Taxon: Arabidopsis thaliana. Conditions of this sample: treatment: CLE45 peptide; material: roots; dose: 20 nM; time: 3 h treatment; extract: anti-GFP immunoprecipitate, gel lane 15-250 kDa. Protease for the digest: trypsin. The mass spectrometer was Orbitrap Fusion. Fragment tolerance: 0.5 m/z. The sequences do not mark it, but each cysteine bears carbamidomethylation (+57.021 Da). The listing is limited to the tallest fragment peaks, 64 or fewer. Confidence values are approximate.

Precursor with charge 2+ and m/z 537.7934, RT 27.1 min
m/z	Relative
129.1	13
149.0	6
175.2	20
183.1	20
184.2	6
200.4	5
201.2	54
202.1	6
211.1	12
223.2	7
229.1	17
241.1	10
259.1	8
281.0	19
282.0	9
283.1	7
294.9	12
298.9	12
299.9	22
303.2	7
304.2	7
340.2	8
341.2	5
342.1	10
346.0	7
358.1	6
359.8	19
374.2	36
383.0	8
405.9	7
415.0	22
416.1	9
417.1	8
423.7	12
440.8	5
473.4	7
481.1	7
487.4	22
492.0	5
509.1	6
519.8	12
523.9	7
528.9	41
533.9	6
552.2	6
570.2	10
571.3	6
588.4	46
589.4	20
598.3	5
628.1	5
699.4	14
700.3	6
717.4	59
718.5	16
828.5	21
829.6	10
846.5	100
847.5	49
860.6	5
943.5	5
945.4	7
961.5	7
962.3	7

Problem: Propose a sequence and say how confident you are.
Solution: EVEETLAKR
Probability: 99%

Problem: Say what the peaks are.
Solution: 175.2 (y1), 201.2 (a2), 211.1 (b2-H2O), 229.1 (b2), 294.9 (y5++), 303.2 (y2), 340.2 (b3-H2O), 358.1 (b3), 374.2 (y3), 415.0 (y7-H2O++), 423.7 (y7++), 473.4 (y8++), 487.4 (y4), 528.9 (precursor-H2O++), 570.2 (b5-H2O), 588.4 (y5), 589.4 (y5 isotope), 699.4 (y6-H2O), 717.4 (y6), 718.5 (y6 isotope), 828.5 (y7-H2O), 829.6 (y7-H2O isotope), 846.5 (y7), 847.5 (y7 isotope)

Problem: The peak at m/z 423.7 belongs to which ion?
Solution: Peak at m/z 423.7, assigned y7++: the last 7 residues (EETLAKR), charge 2+.

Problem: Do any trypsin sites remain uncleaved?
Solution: 1 skipped, after K8.

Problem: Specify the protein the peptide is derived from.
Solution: Trigger factor-like protein TIG, Chloroplastic (TIG, Q8S9L5), residues 382 to 390; it is shared, with other genes numbering 1.